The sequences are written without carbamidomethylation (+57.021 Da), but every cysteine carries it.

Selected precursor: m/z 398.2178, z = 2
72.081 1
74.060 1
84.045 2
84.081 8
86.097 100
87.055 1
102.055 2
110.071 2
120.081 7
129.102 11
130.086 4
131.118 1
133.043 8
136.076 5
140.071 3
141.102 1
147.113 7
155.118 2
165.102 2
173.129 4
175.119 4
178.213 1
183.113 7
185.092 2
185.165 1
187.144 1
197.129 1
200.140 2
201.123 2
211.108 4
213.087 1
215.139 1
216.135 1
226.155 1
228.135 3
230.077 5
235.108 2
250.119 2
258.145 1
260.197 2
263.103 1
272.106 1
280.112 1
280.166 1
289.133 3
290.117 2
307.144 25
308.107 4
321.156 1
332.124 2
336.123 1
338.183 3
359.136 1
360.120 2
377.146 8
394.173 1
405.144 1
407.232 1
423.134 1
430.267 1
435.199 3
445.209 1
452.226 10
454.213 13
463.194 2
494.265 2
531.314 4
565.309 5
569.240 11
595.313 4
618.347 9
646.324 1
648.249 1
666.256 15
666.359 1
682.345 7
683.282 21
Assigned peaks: y1 +K 147.113, y2 +L 260.197, y3 +M[Oxidation] 407.232, y4 +S 494.265, y5 +T 595.313, y6 +S 682.345, b2 +LS 201.123, y1-H2O 129.102, y1-NH3 130.086, y4-CH4SO 430.267, y5-CH4SO 531.314, y6-CH4SO 618.347, b2-H2O 183.113, a2 173.129, int TSM[Oxidation] 336.123, imm(T) 74.060, imm(K-NH3) 84.081, imm(L/I) 86.097
Likeliest peptide: LSTSM[Oxidation]LK
Certainty: very strong
Precursor error: +0.3 ppm
Share of listed intensity explained: 45%
Bonds covered: 6 of 6
Observed mass: 794.421 Da

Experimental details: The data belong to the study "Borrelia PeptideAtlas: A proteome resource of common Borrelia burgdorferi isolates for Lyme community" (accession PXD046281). Sample source (organism): Borreliella burgdorferi. Sample details: run type: fraction series; strain: B31-5A4; extract: total proteome, high pH reversed-phase fractionation; fraction: fraction 6.